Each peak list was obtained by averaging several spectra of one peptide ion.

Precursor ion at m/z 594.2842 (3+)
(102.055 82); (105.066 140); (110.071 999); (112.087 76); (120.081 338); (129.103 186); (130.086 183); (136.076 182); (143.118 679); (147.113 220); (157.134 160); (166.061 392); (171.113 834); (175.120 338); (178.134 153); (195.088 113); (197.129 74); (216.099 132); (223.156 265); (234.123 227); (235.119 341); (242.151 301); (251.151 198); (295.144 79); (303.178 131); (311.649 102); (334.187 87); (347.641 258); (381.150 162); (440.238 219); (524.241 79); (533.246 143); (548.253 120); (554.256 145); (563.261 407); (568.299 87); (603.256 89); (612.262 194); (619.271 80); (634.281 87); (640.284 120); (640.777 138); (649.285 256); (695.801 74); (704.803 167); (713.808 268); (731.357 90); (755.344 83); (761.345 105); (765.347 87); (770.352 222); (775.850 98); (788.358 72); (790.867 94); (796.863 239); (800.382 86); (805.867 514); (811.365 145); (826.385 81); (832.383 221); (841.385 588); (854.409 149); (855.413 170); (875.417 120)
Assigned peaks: 175.120 is y1 +R | 303.178 is y3 +GA | 440.238 is y4 +H | 568.299 is y5 +Q | 731.357 is y6 +Y | 875.417 is y8 +GS | 649.285 is y12²⁺ | 713.808 is y13²⁺ +E | 770.352 is y14²⁺ +L | 805.867 is y15²⁺ +A | 841.385 is y16²⁺ +A | 171.113 is b2 +VA | 242.151 is b3 +A | 800.382 is y7-H2O | 612.262 is y11-NH3²⁺ | 640.284 is y12-H2O²⁺ | 640.777 is y12-NH3²⁺ | 704.803 is y13-H2O²⁺ | 761.345 is y14-H2O²⁺ | 796.863 is y15-H2O²⁺ | 832.383 is y16-H2O²⁺ | 143.118 is a2 | 195.088 is internal HG | 102.055 is E immonium | 110.071 is H immonium | 112.087 is R-NH3 immonium | 136.076 is Y immonium
Putative peptide: VAALEGDVLGSYQHGAR and a potassium ion in place of a proton (+37.956 Da), position not fixed by the fragments
Conf.: confident, 99%
Source protein: Elongation factor Ts (tsf, P0A6P1) | Species: Escherichia coli

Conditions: The biological material was derived from Escherichia coli. Fragmentation used: HCD.